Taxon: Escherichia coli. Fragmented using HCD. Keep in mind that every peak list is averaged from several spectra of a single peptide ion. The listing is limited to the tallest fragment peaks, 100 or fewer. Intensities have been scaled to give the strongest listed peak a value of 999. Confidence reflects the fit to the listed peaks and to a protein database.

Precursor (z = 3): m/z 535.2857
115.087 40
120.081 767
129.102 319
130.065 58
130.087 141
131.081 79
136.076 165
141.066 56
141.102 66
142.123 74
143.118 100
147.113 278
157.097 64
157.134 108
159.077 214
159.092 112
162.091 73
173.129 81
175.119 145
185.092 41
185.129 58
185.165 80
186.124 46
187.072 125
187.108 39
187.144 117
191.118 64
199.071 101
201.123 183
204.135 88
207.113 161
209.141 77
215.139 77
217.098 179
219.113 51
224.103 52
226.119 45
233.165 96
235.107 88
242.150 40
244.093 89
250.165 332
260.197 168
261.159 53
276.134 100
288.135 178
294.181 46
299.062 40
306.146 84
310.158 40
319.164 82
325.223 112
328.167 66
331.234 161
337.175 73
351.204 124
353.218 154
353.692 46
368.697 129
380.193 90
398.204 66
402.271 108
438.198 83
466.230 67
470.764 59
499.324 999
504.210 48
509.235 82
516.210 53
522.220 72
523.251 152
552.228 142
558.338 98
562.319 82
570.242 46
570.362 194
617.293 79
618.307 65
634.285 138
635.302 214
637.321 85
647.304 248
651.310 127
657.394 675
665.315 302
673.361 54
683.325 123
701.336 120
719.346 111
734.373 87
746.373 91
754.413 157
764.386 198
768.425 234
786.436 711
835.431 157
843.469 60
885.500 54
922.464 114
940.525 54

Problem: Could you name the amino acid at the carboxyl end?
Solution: It is lysine (K).

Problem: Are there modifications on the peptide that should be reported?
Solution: Yes - a hexose on K3.

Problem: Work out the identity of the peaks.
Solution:
m/z 499.324: y5
m/z 786.436: y8
m/z 657.394: y7
m/z 250.165: y5^2
m/z 129.102: y1-H2O
m/z 147.113: y1
m/z 768.425: y8-H2O
m/z 570.362: y6
m/z 260.197: y2
m/z 331.234: y3
m/z 353.218: internal PAAL
m/z 130.087: y1-NH3
m/z 701.336: b5-H2O
m/z 719.346: b5
m/z 402.271: y4
m/z 509.235: b8-NH3^2
m/z 885.500: y9

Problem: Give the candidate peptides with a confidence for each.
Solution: EAK(+162.05)DLVESAPAALK
Chance of being right: 0.99
Other contenders: nothing close

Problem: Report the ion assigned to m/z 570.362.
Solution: m/z 570.362 is labelled y6, which refers to the last 6 residues (APAALK), charge 1+.

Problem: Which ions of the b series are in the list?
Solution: b5.